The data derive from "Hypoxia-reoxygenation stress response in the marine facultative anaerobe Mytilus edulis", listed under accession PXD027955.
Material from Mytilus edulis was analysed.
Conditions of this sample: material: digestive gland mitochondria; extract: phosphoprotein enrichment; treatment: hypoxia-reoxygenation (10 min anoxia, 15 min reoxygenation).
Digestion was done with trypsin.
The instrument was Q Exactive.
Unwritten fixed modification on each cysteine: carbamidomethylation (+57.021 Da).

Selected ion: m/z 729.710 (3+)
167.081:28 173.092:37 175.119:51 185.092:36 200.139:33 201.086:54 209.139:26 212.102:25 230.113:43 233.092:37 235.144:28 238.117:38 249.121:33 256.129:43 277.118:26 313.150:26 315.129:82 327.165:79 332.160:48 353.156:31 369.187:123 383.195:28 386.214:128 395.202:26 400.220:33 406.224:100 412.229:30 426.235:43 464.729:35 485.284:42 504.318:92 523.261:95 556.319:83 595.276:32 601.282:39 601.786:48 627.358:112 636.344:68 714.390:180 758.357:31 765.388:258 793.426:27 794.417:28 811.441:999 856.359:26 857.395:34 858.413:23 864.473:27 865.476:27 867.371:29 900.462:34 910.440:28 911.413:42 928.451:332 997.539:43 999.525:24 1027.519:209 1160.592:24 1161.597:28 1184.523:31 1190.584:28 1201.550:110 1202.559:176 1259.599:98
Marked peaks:
int(PS-H2O) 167.081
y(1) 175.119
int(PS) 185.092
int(PN) 212.102
int(SAA) 230.113
int(PSA-H2O) 238.117
int(PSA) 256.129
int(PSAA) 327.165
int(SHQ) 353.156
y(3)-NH3 369.187
b(7)^2 383.195
y(3) 386.214
b(4) 395.202
y(8)^2 406.224
int(PSAAV) 426.235
b(8)^2 464.729
y(4) 485.284
b(5) 523.261
y(5) 556.319
y(6) 627.358
b(6) 636.344
y(7) 714.390
b(7) 765.388
y(8)-H2O 793.426
y(8)-NH3 794.417
y(8) 811.441
a(8) 900.462
b(8)-H2O 910.440
b(8) 928.451
y(10) 997.539
a(9) 999.525
b(9) 1027.519
b(10) 1190.584
b(11)-H2O 1259.599
Top hit: AVSHQLEYVYSVPSAAVPNR
How sure: confident
Next best: -
Molecular formula: C98H151N27O30; Intensity explained: 73%; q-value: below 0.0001